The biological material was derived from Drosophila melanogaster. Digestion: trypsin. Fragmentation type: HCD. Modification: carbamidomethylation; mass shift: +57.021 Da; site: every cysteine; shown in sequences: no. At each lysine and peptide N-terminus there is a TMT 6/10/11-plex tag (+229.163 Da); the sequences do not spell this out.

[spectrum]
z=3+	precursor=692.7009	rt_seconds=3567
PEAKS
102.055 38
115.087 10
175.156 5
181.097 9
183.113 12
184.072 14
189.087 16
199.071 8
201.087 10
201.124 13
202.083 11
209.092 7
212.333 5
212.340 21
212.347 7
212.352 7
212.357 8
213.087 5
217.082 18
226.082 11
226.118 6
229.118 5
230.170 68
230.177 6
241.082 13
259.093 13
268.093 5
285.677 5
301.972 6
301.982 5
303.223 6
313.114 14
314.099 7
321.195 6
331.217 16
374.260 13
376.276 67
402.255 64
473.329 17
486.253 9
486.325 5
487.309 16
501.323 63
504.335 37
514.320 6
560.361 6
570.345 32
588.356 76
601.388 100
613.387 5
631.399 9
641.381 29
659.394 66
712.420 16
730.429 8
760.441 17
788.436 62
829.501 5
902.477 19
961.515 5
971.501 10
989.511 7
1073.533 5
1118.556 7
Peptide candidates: {"TAVSAENSEEVEPQK": "99%"}
PTMs: only the fixed ones
Chemical formula: C82[13C]8H148N20[15N]2O33
Calculated monoisotopic mass: 2075.0788 Da
Mass error: +1.0 ppm
Intensity explained: 84%
Bonds covered: 14 of 14
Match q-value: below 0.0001
Taxon: Drosophila melanogaster
Neutral mass: 2075.081 Da
Residues whose order the peaks leave open: none
Assigned peaks: 102.055 = Imm-E, 184.072 = int NS-H2O, 189.087 = int SE-CO, 199.071 = int SE-H2O, 201.087 = int AE, 201.124 = int EV-CO, 202.083 = int NS, 217.082 = int SE, 226.118 = int PQ, 229.118 = int EV, 230.170 = intact tag, 241.082 = int EE-H2O, 259.093 = int EE, 303.223 = a1+, 331.217 = b1+, 374.260 = a2+, 376.276 = y1+, 402.255 = b2+, 473.329 = a3+, 486.325 = y2-H2O+, 487.309 = y2-NH3+, 501.323 = b3+, 504.335 = y2+, 560.361 = a4+, 570.345 = b4-H2O+, 588.356 = b4+, 601.388 = y3+, 631.399 = a5+, 641.381 = b5-H2O+, 659.394 = b5+, 712.420 = y4-H2O+, 730.429 = y4+, 760.441 = a6+, 788.436 = b6+, 829.501 = y5+, 902.477 = b7+, 961.515 = a8+, 971.501 = b8-H2O+, 989.511 = b8+, 1118.556 = b9+